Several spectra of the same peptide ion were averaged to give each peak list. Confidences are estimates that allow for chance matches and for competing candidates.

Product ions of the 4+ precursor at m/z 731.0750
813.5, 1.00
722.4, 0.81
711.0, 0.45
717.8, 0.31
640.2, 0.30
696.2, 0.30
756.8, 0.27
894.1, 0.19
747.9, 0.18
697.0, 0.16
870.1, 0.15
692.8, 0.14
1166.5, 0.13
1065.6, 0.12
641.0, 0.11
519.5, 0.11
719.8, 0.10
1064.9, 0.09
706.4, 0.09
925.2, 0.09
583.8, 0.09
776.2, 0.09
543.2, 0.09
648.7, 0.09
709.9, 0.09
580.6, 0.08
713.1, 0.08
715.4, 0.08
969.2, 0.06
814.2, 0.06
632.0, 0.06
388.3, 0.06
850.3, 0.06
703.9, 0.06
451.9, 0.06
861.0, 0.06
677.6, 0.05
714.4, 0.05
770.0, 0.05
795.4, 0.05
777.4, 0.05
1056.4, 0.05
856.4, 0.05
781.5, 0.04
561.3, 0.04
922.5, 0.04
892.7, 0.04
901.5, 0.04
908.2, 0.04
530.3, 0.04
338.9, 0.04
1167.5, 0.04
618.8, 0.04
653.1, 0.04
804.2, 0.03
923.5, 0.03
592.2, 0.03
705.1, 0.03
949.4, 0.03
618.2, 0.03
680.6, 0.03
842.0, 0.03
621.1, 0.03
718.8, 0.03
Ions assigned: 813.5 is y13^2 | 756.8 is y12^2 | 894.1 is y22^3 | 747.9 is y12-H2O^2 | 870.1 is y14^2 | 1166.5 is b10-NH3 | 776.2 is y6 | 648.7 is b11^2 | 580.6 is y14^3 | 770.0 is b13^2 | 922.5 is b8-H2O | 1167.5 is b10-NH3 isotope
Rank 1: QLIDHSVFDQLLEM[Oxidation]DDDDEHEFSK, probability 90%
Calculated monoisotopic mass: 2920.2709 Da | Share of listed intensity explained: 31% | Bond coverage: 6 of 23 | Organism: Schizosaccharomyces pombe

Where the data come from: Species of origin: Schizosaccharomyces pombe. MS/MS fragmentation: CID. Fragment m/z values are accurate only to about 0.5.